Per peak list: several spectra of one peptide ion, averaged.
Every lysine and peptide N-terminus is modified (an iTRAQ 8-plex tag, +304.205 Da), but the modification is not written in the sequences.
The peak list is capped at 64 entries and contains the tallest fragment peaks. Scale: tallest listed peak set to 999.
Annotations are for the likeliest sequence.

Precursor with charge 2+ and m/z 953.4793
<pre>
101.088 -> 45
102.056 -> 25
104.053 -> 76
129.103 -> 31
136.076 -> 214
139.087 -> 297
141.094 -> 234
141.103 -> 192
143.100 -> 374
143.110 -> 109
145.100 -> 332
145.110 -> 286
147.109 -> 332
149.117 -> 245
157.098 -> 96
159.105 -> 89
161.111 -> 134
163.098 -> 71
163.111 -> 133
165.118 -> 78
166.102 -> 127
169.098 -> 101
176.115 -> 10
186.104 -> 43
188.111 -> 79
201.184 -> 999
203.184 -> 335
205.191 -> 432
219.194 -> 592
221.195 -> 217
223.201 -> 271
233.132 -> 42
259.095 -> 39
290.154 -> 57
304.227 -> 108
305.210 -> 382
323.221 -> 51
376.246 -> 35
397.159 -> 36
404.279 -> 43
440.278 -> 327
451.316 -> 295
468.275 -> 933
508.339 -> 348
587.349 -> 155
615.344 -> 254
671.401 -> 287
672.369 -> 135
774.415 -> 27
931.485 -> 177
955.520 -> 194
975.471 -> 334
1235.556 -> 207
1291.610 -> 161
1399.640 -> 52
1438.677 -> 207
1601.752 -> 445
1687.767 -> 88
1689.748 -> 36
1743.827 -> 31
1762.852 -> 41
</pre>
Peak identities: 102.056: immonium E | 104.053: immonium M | 136.076: immonium Y | 305.210: tag ion | 440.278: a1 | 451.316: y1 | 468.275: b1 | 508.339: y2 | 587.349: a2 | 615.344: b2 | 671.401: y3 | 672.369: b3 | 931.485: y5 | 975.471: b6 | 1235.556: b8 | 1291.610: y9 | 1438.677: y10
Assignment: YFGTSDMEYGK 0.99
Molecular formula: C72[13C]14H128N18[15N]2O26S
Intensity explained: 37%
Taxon: Escherichia coli
Residues whose order the peaks leave open: T4-D6, M7-E8

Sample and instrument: Material from Escherichia coli was analysed. The method of fragmentation was HCD.